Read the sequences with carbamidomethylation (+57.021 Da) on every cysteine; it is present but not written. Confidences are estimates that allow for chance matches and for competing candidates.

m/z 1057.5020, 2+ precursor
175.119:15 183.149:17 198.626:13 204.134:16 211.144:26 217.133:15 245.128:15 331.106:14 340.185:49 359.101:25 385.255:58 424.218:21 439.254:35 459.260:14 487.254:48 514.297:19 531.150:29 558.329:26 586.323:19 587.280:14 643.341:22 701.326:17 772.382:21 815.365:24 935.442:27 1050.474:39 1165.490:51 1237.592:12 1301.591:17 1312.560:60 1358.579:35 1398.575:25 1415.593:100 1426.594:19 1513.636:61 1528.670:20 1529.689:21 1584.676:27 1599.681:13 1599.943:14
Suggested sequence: FPLEVLGPCNTANNYGYGK
Estimated confidence: secure
Not ruled out: n/a
Precursor error: -2.1 ppm; Share of listed intensity explained: 47%; Bond coverage: 10 of 18; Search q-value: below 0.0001; Neutral mass: 2112.989 Da; Residues the ladder does not order: F1-P2, L3-E4, P8-A12, G16-Y17, G18-K19
Ion assignments: 204.134 [y2 +GK] | 424.218 [y4 +GY] | 587.280 [y5 +Y] | 701.326 [y6 +N] | 815.365 [y7 +N] | 1358.579 [y12] | 1415.593 [y13 +G] | 1528.670 [y14 +L] | 935.442 [y17++ +LEV] | 245.128 [b2 +FP] | 487.254 [b4 +LE] | 586.323 [b5 +V] | 1398.575 [y13-NH3] | 217.133 [a2] | 459.260 [a4] | 558.329 [a5] | 340.185 [internal PLE] | 439.254 [internal PLEV]

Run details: Species sampled: Schistosoma mansoni. Reanalysis of shotgun proteomics data from dissected esophageal fragments of adult Schistosoma mansoni worms, aimed at characterising esophageal gland proteins (such as MEG proteins) as potential vaccine antigens. The original design compared esophageal fragments with the posterior male body as a reference proteome. Experimental condition: material: esophageal fragment of adult worm; time: adult, 45 days after mouse infection. The peptides result from digestion with trypsin. Data acquired on Q Exactive HF.